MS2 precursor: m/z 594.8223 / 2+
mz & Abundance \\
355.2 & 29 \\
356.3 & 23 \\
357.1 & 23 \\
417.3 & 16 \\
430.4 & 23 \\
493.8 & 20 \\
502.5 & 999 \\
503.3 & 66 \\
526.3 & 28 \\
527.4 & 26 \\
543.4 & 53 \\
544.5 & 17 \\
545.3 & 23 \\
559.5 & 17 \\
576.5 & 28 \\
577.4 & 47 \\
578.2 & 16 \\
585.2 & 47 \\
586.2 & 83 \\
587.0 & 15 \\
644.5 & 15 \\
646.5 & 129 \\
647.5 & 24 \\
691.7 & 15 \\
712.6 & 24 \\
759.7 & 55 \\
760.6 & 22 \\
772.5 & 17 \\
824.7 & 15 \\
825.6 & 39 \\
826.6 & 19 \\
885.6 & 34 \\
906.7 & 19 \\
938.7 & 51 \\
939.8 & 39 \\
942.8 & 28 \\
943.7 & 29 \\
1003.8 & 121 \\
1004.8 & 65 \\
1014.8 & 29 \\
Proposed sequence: ANPFITQLER
Estimated probability: 99%
Also possible: none found
Mass error: +0.1 ppm | Matched intensity: 73% | Bonds covered: 7 of 9 | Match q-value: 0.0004 | Source protein: Carbonic anhydrase (SELMODRAFT_36096, D8QRS8) | Position in protein: 65-74 | Species: Selaginella moellendorffii
Fragment annotation:
417.3: y3
545.3: y4
646.5: y5
759.7: y6
1003.8: y8
502.5: y8^2
430.4: b4
543.4: b5
644.5: b6
772.5: b7
885.6: b8
1014.8: b9
526.3: b5-NH3
586.2: p-H2O^2
544.5: b5 M+1
647.5: y5 M+1
760.6: y6 M+1
1004.8: y8 M+1

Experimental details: The biological source of the sample is Selaginella moellendorffii. Experimental condition: run type: fraction series; material: green tissue; extract: native protein extract, size exclusion chromatography; fraction: SEC fraction 33. The proteins had been digested by trypsin. Run on Orbitrap Fusion Lumos. Fragment tolerance: 0.5 m/z.